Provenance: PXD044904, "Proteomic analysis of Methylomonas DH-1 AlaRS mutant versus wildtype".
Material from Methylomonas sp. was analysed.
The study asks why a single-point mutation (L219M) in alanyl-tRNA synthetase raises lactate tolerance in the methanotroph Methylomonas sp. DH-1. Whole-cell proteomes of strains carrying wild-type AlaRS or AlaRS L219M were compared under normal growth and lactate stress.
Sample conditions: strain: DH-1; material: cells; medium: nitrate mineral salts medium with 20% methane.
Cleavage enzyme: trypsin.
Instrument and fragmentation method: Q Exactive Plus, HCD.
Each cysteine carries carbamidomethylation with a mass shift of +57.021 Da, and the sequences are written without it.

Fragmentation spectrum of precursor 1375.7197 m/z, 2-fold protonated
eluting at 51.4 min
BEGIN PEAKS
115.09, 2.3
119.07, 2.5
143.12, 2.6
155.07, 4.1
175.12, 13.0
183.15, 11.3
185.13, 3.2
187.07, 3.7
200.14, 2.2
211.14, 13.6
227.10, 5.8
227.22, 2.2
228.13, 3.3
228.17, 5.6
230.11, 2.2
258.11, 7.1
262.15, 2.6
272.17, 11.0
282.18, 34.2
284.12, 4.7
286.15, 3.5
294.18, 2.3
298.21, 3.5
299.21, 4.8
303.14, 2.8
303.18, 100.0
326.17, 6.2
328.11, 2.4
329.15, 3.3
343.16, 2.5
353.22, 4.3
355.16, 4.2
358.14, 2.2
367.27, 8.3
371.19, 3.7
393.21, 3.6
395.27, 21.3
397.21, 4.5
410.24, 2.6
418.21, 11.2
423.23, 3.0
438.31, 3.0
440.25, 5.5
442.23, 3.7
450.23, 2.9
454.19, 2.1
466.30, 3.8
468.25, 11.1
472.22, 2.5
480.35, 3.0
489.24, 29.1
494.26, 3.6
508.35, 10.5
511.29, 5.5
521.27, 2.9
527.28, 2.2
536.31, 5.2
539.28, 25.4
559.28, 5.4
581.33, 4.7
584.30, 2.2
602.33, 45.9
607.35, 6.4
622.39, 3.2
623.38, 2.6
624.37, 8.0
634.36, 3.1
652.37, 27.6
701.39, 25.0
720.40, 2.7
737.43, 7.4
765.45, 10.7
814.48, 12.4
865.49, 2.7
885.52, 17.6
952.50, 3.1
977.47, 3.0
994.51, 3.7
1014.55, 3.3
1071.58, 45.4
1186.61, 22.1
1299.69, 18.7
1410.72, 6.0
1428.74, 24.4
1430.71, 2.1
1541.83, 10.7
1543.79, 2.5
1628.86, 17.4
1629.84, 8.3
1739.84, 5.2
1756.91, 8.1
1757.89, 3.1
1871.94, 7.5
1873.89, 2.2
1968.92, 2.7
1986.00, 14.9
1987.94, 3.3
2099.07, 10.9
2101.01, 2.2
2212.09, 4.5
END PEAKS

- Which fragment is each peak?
  175.12 [y1]; 303.18 [y2]; 418.21 [y3]; 489.24 [y4]; 602.33 [y5]; 701.39 [y6]; 814.48 [y7]; 885.52 [y8]; 1014.55 [y9]; 1071.58 [y10]; 1186.61 [y11]; 1299.69 [y12]; 1428.74 [y13]; 1541.83 [y14]; 1628.86 [y15]; 1756.91 [y16]; 1871.94 [y17]; 1986.00 [y18]; 2099.07 [y19]; 258.11 [b3]; 355.16 [b4]; 468.25 [b5]; 539.28 [b6]; 652.37 [b7]; 765.45 [b8]; 286.15 [y2-NH3]; 472.22 [y4-NH3]; 1410.72 [y13-H2O]; 450.23 [b5-H2O]; 521.27 [b6-H2O]; 634.36 [b7-H2O]; 230.11 [a3]; 440.25 [a5]; 511.29 [a6]; 624.37 [a7]; 183.15 [internal PL-CO]; 185.13 [internal LA]; 187.07 [internal GE]; 200.14 [internal LN-CO]; 211.14 [internal PL]; 227.10 [internal EP]; 228.13 [internal LN]; 282.18 [internal PLA]; 284.12 [internal GEP]; 298.21 [internal LAL]; 343.16 [internal LND]; 358.14 [internal NDQ]; 371.19 [internal GEAL]; 395.27 [internal PLAL]; 397.21 [internal GEPL]; 508.35 [internal PLALL]

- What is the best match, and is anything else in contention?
  AGEPLALLNDQSIELDGEALVIADQR
Match confidence: almost certain
Competing matches: none